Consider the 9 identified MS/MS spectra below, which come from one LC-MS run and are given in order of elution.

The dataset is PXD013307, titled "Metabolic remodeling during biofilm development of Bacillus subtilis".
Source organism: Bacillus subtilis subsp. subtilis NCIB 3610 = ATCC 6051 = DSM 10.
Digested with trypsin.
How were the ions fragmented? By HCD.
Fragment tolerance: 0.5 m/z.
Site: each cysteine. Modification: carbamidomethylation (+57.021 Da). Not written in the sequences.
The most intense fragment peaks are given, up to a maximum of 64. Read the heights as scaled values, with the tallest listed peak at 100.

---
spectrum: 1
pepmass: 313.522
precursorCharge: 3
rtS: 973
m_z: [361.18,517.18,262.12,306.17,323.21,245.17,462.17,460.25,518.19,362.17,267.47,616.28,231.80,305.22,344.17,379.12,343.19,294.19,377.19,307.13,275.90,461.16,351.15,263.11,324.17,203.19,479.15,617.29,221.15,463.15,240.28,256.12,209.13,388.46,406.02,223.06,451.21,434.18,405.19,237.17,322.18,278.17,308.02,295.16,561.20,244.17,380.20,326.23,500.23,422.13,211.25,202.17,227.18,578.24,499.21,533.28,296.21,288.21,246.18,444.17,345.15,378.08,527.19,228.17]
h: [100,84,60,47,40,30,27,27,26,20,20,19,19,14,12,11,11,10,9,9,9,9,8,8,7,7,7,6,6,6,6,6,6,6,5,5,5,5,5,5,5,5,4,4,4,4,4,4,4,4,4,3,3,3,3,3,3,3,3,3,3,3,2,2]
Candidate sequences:
1) KGHVGVVSR (99%)
Calculated mass: 937.5457 Da; Bond coverage: 6 of 8; From protein: Succinate--CoA ligase [ADP-forming] subunit alpha (sucD, P80865)
Assignments: 361.18 (y3); 517.18 (y5); 262.12 (y2); 306.17 (b3-NH3); 323.21 (b3); 460.25 (y4); 518.19 (y5 isotope); 362.17 (y3 isotope); 616.28 (y6); 305.22 (b3-H2O); 344.17 (y3-NH3); 343.19 (y3-H2O); 377.19 (y7++); 461.16 (y4 isotope); 479.15 (b5); 617.29 (y6 isotope); 422.13 (b4); 578.24 (b6)

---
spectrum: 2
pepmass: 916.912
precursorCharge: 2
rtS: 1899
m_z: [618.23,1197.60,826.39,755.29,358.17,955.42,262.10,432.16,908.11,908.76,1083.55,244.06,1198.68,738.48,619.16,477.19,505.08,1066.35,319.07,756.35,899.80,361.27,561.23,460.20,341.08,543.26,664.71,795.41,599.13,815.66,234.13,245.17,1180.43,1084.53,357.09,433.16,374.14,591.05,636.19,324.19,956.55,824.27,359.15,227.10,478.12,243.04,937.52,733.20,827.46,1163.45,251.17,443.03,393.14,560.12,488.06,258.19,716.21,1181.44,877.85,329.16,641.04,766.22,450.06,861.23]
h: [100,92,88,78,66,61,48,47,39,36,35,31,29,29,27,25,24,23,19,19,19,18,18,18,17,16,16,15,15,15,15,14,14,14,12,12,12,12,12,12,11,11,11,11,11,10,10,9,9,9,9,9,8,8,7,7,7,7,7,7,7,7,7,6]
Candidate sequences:
1) WGNFMNQEAHGEAVSR (99%)
Calculated mass: 1831.8060 Da; Bond coverage: 13 of 15; From protein: Phosphatidylglycerol--prolipoprotein diacylglyceryl transferase (lgt, O34752)
Assignments: 618.23 (y6); 1197.60 (y11); 826.39 (y8); 755.29 (y7); 358.17 (b3); 955.42 (y9); 262.10 (y2); 432.16 (y4); 908.11 (p-H2O++); 908.76 (p-NH3++); 1083.55 (y10); 244.06 (b2); 1198.68 (y11 isotope); 738.48 (y13++); 477.19 (a4); 505.08 (b4); 756.35 (y7 isotope); 361.27 (y3); 561.23 (y5); 341.08 (b3-NH3); 543.26 (y5-H2O); 664.71 (y12++); 795.41 (y14++); 1084.53 (y10 isotope); 433.16 (y4 isotope); 636.19 (b5); 956.55 (y9 isotope); 359.15 (b3 isotope); 733.20 (b6-NH3); 827.46 (y8 isotope); 488.06 (b4-NH3); 861.23 (b7-NH3)

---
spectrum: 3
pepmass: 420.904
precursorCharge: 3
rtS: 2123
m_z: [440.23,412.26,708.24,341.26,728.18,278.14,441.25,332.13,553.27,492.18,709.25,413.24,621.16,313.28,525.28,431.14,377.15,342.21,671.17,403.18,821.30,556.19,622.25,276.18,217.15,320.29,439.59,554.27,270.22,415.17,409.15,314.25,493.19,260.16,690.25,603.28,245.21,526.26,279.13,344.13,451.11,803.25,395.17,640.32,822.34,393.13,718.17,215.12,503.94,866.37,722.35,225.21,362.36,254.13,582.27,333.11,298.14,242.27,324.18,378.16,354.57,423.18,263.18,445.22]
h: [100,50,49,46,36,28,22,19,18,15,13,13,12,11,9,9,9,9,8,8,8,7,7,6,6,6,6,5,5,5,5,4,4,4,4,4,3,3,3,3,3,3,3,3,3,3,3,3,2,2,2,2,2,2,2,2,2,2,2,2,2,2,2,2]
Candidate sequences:
1) RLAVLSEDVMK (99%)
Calculated mass: 1259.6908 Da; Bond coverage: 8 of 10; From protein: Phosphoglucomutase (pgcA, P18159)
Assignments: 440.23 (b4); 412.26 (a4); 708.24 (y6); 341.26 (b3); 278.14 (y2); 441.25 (b4 isotope); 553.27 (b5); 492.18 (y4); 709.25 (y6 isotope); 621.16 (y5); 377.15 (y3); 821.30 (y7); 554.27 (b5 isotope); 270.22 (b2); 493.19 (y4 isotope); 640.32 (b6); 822.34 (y7 isotope); 866.37 (b8-H2O); 324.18 (b3-NH3); 378.16 (y3 isotope); 354.57 (y6++); 423.18 (b4-NH3)

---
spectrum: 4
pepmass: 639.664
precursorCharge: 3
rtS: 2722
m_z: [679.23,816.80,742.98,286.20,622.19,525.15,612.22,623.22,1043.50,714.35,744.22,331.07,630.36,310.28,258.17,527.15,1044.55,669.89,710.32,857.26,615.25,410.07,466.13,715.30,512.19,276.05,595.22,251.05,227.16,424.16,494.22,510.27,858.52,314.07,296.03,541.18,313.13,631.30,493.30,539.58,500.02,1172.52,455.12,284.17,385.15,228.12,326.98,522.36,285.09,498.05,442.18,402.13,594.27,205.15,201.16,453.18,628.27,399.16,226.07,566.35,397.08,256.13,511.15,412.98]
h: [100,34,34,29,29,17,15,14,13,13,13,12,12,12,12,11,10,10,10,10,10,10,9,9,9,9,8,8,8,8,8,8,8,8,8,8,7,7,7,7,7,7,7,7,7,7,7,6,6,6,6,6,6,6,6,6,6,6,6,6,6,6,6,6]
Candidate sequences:
1) DGLFGAPSEGEIENVVKR (99%)
Calculated mass: 1915.9640 Da; Bond coverage: 12 of 17; From protein: Transcription activator GutR (gutR, P39143)
Assignments: 679.23 (y12++); 816.80 (y15++); 742.98 (y14++); 286.20 (b3 or y2-NH3); 1043.50 (y9); 714.35 (y13++); 630.36 (y11++); 258.17 (a3); 1044.55 (y9 isotope); 669.89 (y12-H2O++); 857.26 (y7); 615.25 (y5); 466.13 (b10++); 251.05 (y4++); 1172.52 (y10); 385.15 (y3-NH3); 402.13 (y3)

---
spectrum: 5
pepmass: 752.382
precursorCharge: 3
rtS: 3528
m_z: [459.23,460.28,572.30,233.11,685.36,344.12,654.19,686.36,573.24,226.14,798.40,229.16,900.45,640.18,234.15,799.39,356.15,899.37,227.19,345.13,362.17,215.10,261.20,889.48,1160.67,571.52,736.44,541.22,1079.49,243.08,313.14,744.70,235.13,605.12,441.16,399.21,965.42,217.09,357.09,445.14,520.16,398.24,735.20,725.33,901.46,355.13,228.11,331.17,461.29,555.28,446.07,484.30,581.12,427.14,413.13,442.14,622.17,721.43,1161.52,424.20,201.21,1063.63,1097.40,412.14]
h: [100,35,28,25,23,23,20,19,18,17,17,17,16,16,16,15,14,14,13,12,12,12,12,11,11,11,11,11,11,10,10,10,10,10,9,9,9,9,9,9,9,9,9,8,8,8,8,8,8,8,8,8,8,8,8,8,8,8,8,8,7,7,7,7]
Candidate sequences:
1) LDFSGLDTSCPYTLLLPQSK (90%)
Calculated mass: 2254.1191 Da; Bond coverage: 8 of 19; From protein: Uncharacterized aromatic compound monooxygenase YhjG (yhjG, O07561)
Assignments: 459.23 (y4); 460.28 (y4 isotope); 572.30 (y5); 685.36 (y6); 344.12 (y3-H2O); 798.40 (y7); 229.16 (b2); 234.15 (y2); 899.37 (b16++ or y8); 362.17 (y3); 217.09 (y2-NH3); 445.14 (b4-H2O); 520.16 (b5); 555.28 (y5-NH3); 201.21 (a2)

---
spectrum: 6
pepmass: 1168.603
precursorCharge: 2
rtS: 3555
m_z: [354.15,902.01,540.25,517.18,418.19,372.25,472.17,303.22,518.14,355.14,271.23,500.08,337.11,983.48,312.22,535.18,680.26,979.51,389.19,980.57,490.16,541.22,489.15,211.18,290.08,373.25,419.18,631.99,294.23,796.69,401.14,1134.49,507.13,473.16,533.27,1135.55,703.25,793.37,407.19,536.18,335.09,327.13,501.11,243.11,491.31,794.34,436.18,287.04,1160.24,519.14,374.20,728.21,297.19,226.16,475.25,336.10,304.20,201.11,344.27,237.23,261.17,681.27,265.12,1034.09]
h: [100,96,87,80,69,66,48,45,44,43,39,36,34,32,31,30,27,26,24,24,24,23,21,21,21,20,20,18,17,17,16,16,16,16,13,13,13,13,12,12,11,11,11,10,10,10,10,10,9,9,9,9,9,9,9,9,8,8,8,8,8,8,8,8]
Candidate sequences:
1) GNVTYPITIDPSVWIFDDRK (99%)
Calculated mass: 2335.1848 Da; Bond coverage: 11 of 19; From protein: Uncharacterized protein YlaL (ylaL, O07636)
Assignments: 354.15 (b4-H2O); 517.18 (b5-H2O); 418.19 (y3); 372.25 (b4); 303.22 (y2); 271.23 (b3); 983.48 (y16++); 535.18 (b5); 680.26 (y5); 979.51 (y7); 373.25 (b4 isotope); 419.18 (y3 isotope); 631.99 (y10++); 796.69 (y13++); 401.14 (y3-NH3); 507.13 (a5); 533.27 (y4); 793.37 (y6); 536.18 (b5 isotope); 243.11 (a3); 344.27 (a4); 681.27 (y5 isotope)

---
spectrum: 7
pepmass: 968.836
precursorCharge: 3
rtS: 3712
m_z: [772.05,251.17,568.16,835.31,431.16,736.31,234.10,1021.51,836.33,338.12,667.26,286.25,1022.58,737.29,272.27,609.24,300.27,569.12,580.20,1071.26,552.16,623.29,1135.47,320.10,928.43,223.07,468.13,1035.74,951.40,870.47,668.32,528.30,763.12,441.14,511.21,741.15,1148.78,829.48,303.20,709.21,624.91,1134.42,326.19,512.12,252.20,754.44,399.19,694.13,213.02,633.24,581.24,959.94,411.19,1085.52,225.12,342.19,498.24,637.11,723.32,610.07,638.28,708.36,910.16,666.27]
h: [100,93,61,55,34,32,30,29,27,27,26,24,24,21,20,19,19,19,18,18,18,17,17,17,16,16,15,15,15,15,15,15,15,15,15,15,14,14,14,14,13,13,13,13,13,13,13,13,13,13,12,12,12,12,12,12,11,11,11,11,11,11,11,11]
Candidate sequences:
1) IHSLEGVVWIIDPIDGTMNFVHQQR (99%)
Calculated mass: 2903.4752 Da; Bond coverage: 14 of 24; From protein: Inositol-1-monophosphatase (suhB, Q45499)
Assignments: 772.05 (y13++); 251.17 (b2); 568.16 (y4); 835.31 (b8); 431.16 (y3); 736.31 (b7); 1021.51 (b9); 836.33 (b8 isotope); 338.12 (b3); 667.26 (y5); 1022.58 (b9 isotope); 609.24 (a6 or y10++); 569.12 (y4 isotope); 580.20 (b5); 320.10 (b3-H2O); 928.43 (y7); 223.07 (a2); 1035.74 (y17++); 668.32 (y5 isotope); 511.21 (b9++); 829.48 (y14++); 303.20 (y2); 1134.42 (y19++ or b10); 1085.52 (y18++); 723.32 (y12++); 708.36 (a7)

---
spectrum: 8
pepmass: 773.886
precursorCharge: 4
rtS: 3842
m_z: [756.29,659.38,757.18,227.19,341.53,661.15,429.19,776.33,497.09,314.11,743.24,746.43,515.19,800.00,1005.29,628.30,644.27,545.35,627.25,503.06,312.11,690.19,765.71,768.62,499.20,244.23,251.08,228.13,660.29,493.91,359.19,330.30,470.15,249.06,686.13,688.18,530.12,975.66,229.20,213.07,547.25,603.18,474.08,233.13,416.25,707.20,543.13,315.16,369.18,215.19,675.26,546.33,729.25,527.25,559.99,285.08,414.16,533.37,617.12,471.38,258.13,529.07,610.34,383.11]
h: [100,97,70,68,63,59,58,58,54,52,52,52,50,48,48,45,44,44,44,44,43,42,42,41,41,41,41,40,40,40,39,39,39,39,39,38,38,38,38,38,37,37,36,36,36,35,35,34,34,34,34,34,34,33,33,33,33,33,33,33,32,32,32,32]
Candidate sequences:
1) ESIVSQVLDGDGEVAYIPESPLSWNYPK (90%)
Calculated mass: 3091.5026 Da; Bond coverage: 6 of 27; From protein: Oligopeptide-binding protein AppA (appA, P42061)
Assignments: 429.19 (b4); 743.24 (b7); 644.27 (b6); 244.23 (y2); 975.66 (y17++); 707.20 (y5)

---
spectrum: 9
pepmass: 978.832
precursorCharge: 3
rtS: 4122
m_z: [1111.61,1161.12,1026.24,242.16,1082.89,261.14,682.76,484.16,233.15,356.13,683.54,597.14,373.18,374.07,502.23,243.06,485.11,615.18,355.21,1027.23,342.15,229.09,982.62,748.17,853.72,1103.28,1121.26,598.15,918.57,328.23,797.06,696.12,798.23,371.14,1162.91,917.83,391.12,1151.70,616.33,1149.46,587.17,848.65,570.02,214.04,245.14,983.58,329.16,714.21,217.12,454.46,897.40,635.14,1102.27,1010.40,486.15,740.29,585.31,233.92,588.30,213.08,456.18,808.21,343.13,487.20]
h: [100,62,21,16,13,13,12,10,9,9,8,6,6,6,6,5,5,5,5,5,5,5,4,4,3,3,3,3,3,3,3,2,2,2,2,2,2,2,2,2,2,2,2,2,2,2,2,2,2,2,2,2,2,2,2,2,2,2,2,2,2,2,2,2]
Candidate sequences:
1) EMLQLVGLSEELLDRSPFELSGGQMR (99%)
Calculated mass: 2933.4627 Da; Bond coverage: 11 of 25; From protein: Energy-coupling factor transporter ATP-binding protein EcfA2 (ecfAB, P70970)
Assignments: 1026.24 (y18++); 1082.89 (y19++); 261.14 (b2); 682.76 (y12++); 484.16 (b4-H2O); 233.15 (a2); 356.13 (b3-H2O); 597.14 (b5-H2O); 502.23 (b4); 615.18 (b5); 982.62 (y17++); 748.17 (y7); 797.06 (y14++); 917.83 (y16++); 616.33 (b5 isotope); 714.21 (b6)